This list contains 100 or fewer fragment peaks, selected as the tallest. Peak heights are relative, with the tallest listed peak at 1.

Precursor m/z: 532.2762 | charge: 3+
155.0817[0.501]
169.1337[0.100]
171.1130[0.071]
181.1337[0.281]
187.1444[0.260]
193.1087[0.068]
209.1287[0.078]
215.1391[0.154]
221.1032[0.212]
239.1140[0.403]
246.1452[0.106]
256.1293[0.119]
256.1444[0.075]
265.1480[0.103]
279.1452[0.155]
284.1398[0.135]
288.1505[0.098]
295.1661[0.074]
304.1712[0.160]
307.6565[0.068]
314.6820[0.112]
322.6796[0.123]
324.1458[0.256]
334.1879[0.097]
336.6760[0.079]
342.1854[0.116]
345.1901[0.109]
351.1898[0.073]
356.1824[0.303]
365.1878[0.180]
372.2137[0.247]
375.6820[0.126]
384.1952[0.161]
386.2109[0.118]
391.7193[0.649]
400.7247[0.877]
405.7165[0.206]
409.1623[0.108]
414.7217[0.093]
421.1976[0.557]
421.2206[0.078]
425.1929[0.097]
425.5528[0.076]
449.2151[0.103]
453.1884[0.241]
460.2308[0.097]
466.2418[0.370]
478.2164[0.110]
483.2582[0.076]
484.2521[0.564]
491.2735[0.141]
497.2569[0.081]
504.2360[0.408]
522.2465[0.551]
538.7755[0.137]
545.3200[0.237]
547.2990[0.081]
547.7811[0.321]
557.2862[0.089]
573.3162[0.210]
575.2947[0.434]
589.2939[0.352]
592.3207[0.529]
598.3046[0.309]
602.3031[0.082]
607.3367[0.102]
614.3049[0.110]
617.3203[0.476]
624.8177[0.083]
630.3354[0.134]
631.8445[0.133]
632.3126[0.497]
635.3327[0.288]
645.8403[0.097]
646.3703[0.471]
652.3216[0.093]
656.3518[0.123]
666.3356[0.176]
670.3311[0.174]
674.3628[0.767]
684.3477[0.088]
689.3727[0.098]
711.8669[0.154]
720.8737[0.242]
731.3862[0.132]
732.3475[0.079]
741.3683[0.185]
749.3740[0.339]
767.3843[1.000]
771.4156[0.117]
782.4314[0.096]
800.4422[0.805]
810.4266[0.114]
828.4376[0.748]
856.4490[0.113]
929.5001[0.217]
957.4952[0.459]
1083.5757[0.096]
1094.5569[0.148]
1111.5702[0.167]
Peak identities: 155.0817 b2 | 246.1452 y2 | 256.1293 b3 | 279.1452 b5-18(2+) | 288.1505 b5(2+) | 307.6565 b6-18(2+) | 356.1824 b7-18(2+) | 365.1878 b7(2+) | 375.6820 y6-17(2+) | 384.1952 y6(2+) | 405.7165 b8-18(2+) | 414.7217 b8(2+) | 421.1976 PWH internal | 421.2206 TYR internal | 425.1929 WHT internal | 466.2418 y4-18 | 484.2521 y4 | 522.2465 PWHT internal | 547.2990 a5 | 557.2862 b5-18 | 575.2947 b5 | 614.3049 b6-18 | 617.3203 PVPWH internal | 624.8177 b11(2+) | 632.3126 b6 | 635.3327 PWHTI internal | 652.3216 y5-18 | 666.3356 b12-18(2+) | 670.3311 y5 | 711.8669 y12-18(2+) | 720.8737 y12(2+) | 749.3740 y6-18 | 767.3843 y6 | 800.4422 a8 | 810.4266 b8-18 | 828.4376 b8 | 1083.5757 a10 | 1111.5702 b10
Potential peptides: {"GPTYRGPVPWHTIN": "firm, 99%"}
Elemental formula: C74H107N21O19 | Calculated monoisotopic mass: 1593.8052 Da | Precursor error: +1.0 ppm | Matched intensity: 46% | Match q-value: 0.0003 | Observed mass: 1593.807 Da

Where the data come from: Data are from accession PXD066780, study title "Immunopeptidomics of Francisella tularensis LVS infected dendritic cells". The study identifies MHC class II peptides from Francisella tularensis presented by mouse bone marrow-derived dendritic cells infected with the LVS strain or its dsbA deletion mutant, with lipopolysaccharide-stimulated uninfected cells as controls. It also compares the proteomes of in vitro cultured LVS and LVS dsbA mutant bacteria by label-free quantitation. Data were acquired on peptides that had not been treated with a protease. Analysis was carried out on Q Exactive.